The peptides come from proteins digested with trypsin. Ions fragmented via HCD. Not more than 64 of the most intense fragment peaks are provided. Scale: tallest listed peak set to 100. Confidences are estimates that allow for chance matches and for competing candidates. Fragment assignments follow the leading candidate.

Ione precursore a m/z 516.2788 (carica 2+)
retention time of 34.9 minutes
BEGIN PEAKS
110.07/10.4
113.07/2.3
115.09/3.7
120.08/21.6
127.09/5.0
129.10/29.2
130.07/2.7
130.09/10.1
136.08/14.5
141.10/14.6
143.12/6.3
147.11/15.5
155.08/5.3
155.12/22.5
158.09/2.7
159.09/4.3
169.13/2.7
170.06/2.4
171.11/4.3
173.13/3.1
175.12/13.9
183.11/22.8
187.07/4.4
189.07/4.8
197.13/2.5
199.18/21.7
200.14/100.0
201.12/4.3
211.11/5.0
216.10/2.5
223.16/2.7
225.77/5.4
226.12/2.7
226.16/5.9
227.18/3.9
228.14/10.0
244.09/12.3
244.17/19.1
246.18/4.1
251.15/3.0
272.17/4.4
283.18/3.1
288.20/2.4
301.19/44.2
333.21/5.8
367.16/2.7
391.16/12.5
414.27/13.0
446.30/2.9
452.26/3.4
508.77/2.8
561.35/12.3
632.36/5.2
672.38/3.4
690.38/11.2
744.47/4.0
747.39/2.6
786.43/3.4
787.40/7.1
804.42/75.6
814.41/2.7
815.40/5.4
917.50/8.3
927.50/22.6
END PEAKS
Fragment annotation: 200.14 (a2); 804.42 (y7); 301.19 (y3); 129.10 (y1-18); 120.08 (immonium F); 244.17 (y2); 147.11 (y1); 414.27 (y4); 391.16 (int NEF); 244.09 (int NE); 561.35 (y5); 690.38 (y6); 130.09 (y1-17); 228.14 (b2); 787.40 (y7-17); 143.12 (int LG-28); 226.16 (y2-18); 155.08 (int GP); 127.09 (int GP-28); 211.11 (b2-17); 171.11 (int LG); 672.38 (y6-18); 786.43 (y7-18); 283.18 (y3-18); 216.10 (int NE-28)
Rank 1: NINEFLGPK
Confidence in the match: very high
Modifications: none; Calculated monoisotopic mass: 1030.5447 Da; Mass error: -1.6 ppm; Explained intensity: 63%; Bond coverage: 7 of 8; Observed mass: 1030.543 Da; Residues the ladder does not order: N1-I2